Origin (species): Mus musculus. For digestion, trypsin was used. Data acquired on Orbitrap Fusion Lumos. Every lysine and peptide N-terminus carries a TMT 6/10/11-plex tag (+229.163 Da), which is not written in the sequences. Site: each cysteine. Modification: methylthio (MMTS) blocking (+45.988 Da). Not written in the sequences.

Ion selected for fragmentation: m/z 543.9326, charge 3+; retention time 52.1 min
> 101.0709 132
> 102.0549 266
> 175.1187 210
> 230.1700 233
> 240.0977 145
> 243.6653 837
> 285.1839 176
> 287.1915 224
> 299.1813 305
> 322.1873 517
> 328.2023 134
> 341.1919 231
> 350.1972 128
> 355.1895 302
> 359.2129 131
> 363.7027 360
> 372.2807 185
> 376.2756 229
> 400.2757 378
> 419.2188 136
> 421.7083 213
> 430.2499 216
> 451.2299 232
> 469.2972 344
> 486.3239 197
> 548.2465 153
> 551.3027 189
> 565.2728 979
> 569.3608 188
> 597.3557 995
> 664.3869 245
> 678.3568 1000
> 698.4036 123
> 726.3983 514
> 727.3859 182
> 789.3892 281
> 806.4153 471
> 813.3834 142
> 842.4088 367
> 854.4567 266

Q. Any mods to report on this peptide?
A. Yes, report phosphorylation on S3.

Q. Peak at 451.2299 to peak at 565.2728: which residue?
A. The residue matching the gap of 114.0429 is asparagine (N), residue mass 114.0429.

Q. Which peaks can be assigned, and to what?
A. 678.36 (y5), 597.36 (b4-H3PO4), 565.27 (y4), 322.19 (y2), 726.40 (b5-H3PO4), 806.42 (y6), 400.28 (b2), 469.30 (b3-H3PO4), 789.39 (y6-NH3), 102.05 (imm(E)), 854.46 (b6-H3PO4), 230.17 (intact tag), 451.23 (y3), 287.19 (b1), 175.12 (y1), 372.28 (a2), 548.25 (y4-NH3), 101.07 (imm(Q))

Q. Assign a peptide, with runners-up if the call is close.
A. GLS(+79.97)QEQLNEFR (very strong, 99%)

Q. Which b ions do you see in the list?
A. b1 and b2.

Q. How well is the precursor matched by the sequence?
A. -0.2 ppm, based on a calculated m/z of 543.9327.

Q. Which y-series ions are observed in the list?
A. y1, y2, y3, y4, y5 and y6.

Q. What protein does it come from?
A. Alpha-actinin-3 (Actn3, O88990), residues 755 to 765.